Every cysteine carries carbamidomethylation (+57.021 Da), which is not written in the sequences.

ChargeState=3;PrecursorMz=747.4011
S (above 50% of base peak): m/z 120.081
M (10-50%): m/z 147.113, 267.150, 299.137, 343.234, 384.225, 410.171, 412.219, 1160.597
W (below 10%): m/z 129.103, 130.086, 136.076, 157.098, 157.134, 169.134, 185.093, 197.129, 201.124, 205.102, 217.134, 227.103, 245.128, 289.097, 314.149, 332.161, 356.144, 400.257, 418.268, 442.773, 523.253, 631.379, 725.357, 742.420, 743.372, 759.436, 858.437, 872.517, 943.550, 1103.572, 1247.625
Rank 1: (-17.03)-QIPSGGLPFSIGCAIQNVGTLK
Certainty: 90%
Mods: cyclisation to pyroglutamate on the N-terminus | Calculated monoisotopic mass: 2239.1671 Da | Precursor error: +6.4 ppm | Explained intensity: 73% | Backbone bonds with an ion: 9 of 21 | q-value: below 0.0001 | From protein: Ion-translocating oxidoreductase complex subunit C (rnfC, A0A0B7GX01)
Peak labels: 147.113: y1 | 418.268: y4 | 631.379: y6 | 759.436: y7 | 872.517: y8 | 943.550: y9 | 1103.572: y10 | 1160.597: y11 | 523.253: b6 | 129.103: y1-H2O | 130.086: y1-NH3 | 343.234: y3-H2O | 400.257: y4-H2O | 201.124: y4-NH3 2+ | 742.420: y7-NH3 | 197.129: a2 | 157.098: int VG | 185.093: int PS | 217.134: int PF-CO | 245.128: int PF | 289.097: int GCA | 299.137: int PSGG | 314.149: int PFS-H2O | 332.161: int PFS | 412.219: int PSGGL | 120.081: imm F

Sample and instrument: Sample details: material: cell pellet. For digestion, trypsin was used. Acquisition was done on Q Exactive.